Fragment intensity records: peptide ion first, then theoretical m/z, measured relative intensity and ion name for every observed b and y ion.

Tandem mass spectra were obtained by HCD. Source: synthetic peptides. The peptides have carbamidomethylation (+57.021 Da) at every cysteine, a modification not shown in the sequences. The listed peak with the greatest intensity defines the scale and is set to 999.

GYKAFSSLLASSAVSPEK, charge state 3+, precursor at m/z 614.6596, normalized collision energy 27
147.113 90 y1+
221.092 22 b2+
276.155 34 y2+
349.187 34 b3+
359.193 45 y7++
371.182 22 b7++
373.208 438 y3+
402.709 79 y8++
420.224 90 b4+
427.724 191 b8++
438.227 34 y9++
460.240 561 y4+
484.266 314 b9++
494.769 45 y10++
519.785 191 b10++
559.309 505 y5+
563.301 90 b11++
567.293 90 b5+
630.346 505 y6+
642.335 22 b13++
654.325 67 b6+
717.378 584 y7+
735.385 11 b15++
741.357 247 b7+
804.410 999 y8+
848.433 11 b17++
854.441 786 b8+
875.447 786 y9+
967.525 247 b9+
988.531 146 y10+
1038.562 79 b10+

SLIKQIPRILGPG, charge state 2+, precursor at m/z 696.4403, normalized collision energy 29
173.092 160 y2+
201.123 390 b2+
230.114 130 y3+
314.207 150 b3+
343.198 20 y4+
442.302 70 b4+
468.803 40 b8++
525.345 50 b9++
539.840 519 y10++
570.361 240 b5+
581.887 160 b10++
596.382 280 y11++
610.398 90 b11++
612.383 30 y6+
652.924 20 y12++
658.924 10 b12++
683.445 240 b6+
709.436 999 y7+
822.520 440 y8+
936.599 10 b8+
950.578 779 y9+
1049.683 30 b9+
1078.673 370 y10+
1162.767 70 b10+
1191.757 80 y11+
1219.788 70 b11+

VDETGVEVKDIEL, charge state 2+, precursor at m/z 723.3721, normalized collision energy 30
132.102 424 y1+
215.103 999 b2+
261.145 212 y2+
344.145 454 b3+
445.193 197 b4+
502.214 272 b5+
536.761 166 b10++
593.304 288 b11++
601.283 182 b6+
617.350 469 y5+
657.825 257 b12++
716.419 333 y6+
730.325 182 b7+
829.394 106 b8+
845.461 469 y7+
944.530 166 y8+
1001.551 333 y9+
1072.516 515 b10+
1102.599 288 y10+
1185.600 454 b11+
1231.642 91 y11+
1314.642 212 b12+
1346.669 121 y12+

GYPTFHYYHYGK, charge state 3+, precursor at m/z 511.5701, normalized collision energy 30
147.113 240 y1+
204.134 200 y2+
221.092 190 b2+
367.198 290 y3+
415.695 60 y6++
484.225 280 y7++
504.257 170 y4+
557.759 260 y8++
583.756 60 b9++
608.283 320 y9++
656.809 999 y10++
667.320 240 y5+
830.383 250 y6+
967.442 160 y7+
1114.510 90 y8+
1215.558 20 y9+

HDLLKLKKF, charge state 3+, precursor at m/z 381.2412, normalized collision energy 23
166.086 519 y1+
253.093 410 b2+
268.184 410 y4++
294.181 320 y2+
304.182 40 b5++
332.231 240 y5++
360.724 190 b6++
366.177 569 b3+
388.773 50 y6++
422.276 300 y3+
424.771 300 b7++
445.315 340 y7++
479.261 729 b4+
488.819 999 b8++
502.829 649 y8++
535.360 629 y4+
607.356 220 b5+
663.455 180 y5+
720.440 80 b6+
848.535 60 b7+